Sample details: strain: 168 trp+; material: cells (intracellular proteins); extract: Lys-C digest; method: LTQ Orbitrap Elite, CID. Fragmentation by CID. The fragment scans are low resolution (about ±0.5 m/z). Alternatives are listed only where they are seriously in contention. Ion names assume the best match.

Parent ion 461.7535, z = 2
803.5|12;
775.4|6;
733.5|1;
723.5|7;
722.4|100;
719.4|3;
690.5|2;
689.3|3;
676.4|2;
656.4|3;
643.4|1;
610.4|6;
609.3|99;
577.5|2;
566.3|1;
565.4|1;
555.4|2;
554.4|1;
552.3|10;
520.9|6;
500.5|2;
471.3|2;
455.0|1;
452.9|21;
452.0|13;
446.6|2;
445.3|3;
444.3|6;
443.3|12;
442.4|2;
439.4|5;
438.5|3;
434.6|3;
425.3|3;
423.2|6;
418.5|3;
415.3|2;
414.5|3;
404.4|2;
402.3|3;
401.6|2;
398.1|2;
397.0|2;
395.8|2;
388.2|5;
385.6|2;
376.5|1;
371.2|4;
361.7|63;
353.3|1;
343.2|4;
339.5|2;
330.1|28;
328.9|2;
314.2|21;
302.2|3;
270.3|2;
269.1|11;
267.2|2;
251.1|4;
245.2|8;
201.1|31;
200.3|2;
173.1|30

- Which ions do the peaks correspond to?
  267.2 (y2 +FT), 423.2 (y3 +R), 552.3 (y4 +E), 609.3 (y5 +G), 722.4 (y6 +I), 361.7 (y6^2), 201.1 (b2 +SL), 314.2 (b3 +I), 371.2 (b4 +G), 656.4 (b6 +ER), 803.5 (b7 +F), 173.1 (a2), 452.9 (precursor-H2O^2), 610.4 (y5 iso1), 723.5 (y6 iso1)

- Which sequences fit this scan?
  SLIGERFT
Confidence: confident, 99%
Other candidates: none close

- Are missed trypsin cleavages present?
  The missed-cleavage count is 1, with no cut after R6.